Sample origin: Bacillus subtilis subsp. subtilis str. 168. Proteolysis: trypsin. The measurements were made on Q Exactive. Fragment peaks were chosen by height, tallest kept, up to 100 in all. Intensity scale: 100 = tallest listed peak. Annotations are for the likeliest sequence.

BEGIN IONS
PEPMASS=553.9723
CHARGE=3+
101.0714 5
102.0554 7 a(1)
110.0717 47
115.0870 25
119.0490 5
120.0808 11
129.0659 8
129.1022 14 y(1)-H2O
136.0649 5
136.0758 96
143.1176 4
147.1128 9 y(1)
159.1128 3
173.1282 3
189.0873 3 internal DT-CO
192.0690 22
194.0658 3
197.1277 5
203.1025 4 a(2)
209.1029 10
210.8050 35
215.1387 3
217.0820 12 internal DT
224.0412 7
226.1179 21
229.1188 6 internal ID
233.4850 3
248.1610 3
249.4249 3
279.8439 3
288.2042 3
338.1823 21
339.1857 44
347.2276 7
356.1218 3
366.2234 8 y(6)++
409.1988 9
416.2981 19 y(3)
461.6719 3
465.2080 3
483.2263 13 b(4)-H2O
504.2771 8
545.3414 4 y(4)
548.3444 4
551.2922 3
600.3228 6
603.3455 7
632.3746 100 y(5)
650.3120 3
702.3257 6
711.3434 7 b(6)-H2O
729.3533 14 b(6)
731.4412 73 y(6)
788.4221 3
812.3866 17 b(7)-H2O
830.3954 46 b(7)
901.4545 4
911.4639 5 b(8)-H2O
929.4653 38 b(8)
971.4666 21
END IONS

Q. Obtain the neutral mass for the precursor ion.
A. By the relation M = (m/z − 1.00728) × 3, M is 1658.895 Da.

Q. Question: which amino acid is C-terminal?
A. K (lysine).

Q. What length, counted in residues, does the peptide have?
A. Number of residues: 14.

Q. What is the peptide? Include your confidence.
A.
#1 ETNRIDTVVSELRK [99%]

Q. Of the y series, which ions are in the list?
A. y1, y3, y4, y5 and y6.

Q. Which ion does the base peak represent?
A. You are looking at y(5) at m/z 632.3746, which corresponds to the last 5 residues (SELRK), charge 1+.

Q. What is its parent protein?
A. 3-phosphoshikimate 1-carboxyvinyltransferase (aroA, P20691), residues 340 to 353.

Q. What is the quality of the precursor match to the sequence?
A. The expected m/z is 553.9723, making the error 0.0 ppm.